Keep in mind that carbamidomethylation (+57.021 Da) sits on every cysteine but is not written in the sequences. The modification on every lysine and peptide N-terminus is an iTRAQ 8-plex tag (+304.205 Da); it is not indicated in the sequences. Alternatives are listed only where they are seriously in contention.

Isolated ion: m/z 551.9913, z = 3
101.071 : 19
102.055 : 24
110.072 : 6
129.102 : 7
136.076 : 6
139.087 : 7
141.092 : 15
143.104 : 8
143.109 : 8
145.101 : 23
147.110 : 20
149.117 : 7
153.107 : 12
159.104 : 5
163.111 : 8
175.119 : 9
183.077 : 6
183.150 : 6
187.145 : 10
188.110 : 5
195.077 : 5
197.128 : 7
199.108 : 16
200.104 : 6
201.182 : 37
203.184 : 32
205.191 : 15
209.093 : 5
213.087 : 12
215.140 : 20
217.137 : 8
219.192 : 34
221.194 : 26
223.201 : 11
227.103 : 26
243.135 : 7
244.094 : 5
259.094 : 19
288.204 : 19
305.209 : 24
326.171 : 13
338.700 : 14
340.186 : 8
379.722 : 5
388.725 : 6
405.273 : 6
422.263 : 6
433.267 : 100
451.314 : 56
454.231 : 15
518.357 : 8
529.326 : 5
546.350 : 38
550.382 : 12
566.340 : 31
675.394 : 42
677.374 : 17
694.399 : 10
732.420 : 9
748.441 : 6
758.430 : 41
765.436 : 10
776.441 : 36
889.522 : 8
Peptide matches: {"QLETLAQDK": "secure, 99%"}
Modified residues: only the fixed ones; Formula: C58[13C]14H124N18[15N]2O23; Calculated monoisotopic mass: 1652.9559 Da; Mass error: -2.3 ppm; Bonds covered: 8 of 8; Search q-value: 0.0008; Order not shown by the fragments: none
What each peak is:
mz,ion
101.071,imm Q
102.055,imm E
305.209,tag ion
338.700,y3-H2O++
405.273,a1
433.267,b1
451.314,y1
518.357,a2
529.326,b2-NH3
546.350,b2
566.340,y2
675.394,b3
677.374,y3-NH3
694.399,y3
748.441,a4
758.430,b4-H2O
765.436,y4
776.441,b4
889.522,b5

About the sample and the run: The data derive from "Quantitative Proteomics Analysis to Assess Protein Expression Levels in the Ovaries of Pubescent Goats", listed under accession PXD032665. Derived from Capra hircus. Sample details: strain: Anhui white goat; material: ovary; itraq mix: prepubertal and pubertal ovaries. Proteolytic enzyme: trypsin. Recorded on Q Exactive HF.